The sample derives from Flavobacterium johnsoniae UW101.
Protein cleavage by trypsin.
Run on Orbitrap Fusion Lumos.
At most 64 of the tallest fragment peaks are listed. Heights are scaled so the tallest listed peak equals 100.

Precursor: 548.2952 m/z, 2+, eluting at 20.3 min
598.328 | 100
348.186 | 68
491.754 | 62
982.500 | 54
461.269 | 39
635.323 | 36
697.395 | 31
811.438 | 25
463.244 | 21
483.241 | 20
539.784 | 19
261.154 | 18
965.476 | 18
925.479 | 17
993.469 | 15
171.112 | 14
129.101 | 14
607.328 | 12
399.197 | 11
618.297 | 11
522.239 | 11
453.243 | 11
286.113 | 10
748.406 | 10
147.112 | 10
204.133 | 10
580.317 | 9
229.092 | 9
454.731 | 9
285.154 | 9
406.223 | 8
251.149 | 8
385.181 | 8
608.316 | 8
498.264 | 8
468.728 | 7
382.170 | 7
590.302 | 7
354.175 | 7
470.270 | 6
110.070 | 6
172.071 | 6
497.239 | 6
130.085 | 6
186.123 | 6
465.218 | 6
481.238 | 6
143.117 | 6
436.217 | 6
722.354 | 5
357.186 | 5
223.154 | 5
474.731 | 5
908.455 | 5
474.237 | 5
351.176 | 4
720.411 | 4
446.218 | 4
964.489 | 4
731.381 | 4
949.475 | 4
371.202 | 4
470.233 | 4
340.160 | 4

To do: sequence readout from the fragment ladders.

Precursor: m/z 548.2952; charge: 2+; neutral mass: 1094.576 Da.

Here is the y series, read from the C-terminus and starting from water plus a proton (19.018):
y1 147.112: +128.094 = K
y2 204.133: +57.021 = G
y3 261.154: +57.021 = G
y4 348.186: +87.032 = S
y5 461.269: +113.083 = L/I
y6 598.328: +137.059 = H
y7 697.395: +99.067 = V
y8 811.438: +114.043 = N
y9 925.479: +114.041 = N
y10 982.500: +57.021 = G
The whole peptide (MH+) lies 113.08 above the last y ion, matching L/I

b-ion series, N-terminus onward, starting at 1.007 (a proton):
b2 171.112: +170.105 = a gap that fits A + V, or G + L/I (order open)
b3 285.154: +114.042 = N
b4 399.197: +114.043 = N
b5 498.264: +99.067 = V
b6 635.323: +137.059 = H
b7 748.406: +113.083 = L/I
b? 949.475: +201.069 = a gap that fits N + S (order open)
Between the last b ion and the whole peptide (MH+ - H2O): 128.10 = K

The spectrum matches IGNNVHISGGK, whose calculated mass is 1094.583 Da. The steps do not tell L from I, so the letters chosen there are not shown by the ladders.

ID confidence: very strong, 99%
Annotated peaks: 598.33: y6, 348.19: y4, 491.75: y10^2, 982.50: y10, 461.27: y5, 635.32: b6, 697.40: y7, 811.44: y8, 463.24: y9^2, 483.24: y10-17^2, 539.78: prec-17^2, 261.15: y3, 965.48: y10-17, 925.48: y9, 171.11: b2, 129.10: y1-18, 607.33: a6, 399.20: b4, 618.30: b6-17, 286.11: int GNN, 748.41: b7, 147.11: y1, 204.13: y2, 580.32: y6-18, 229.09: int NN, 454.73: y9-17^2, 285.15: b3, 406.22: y8^2, 251.15: int HI, 385.18: int GNNV, 498.26: b5, 382.17: b4-17, 470.27: a5, 110.07: immonium H, 172.07: int GN, 130.09: y1-17, 186.12: y2-18, 465.22: int NNVH, 481.24: b5-17, 143.12: a2, 223.15: int HI-28, 908.46: y9-17, 351.18: int NVH, 720.41: a7, 964.49: y10-18, 731.38: b7-17, 949.48: b10, 371.20: a4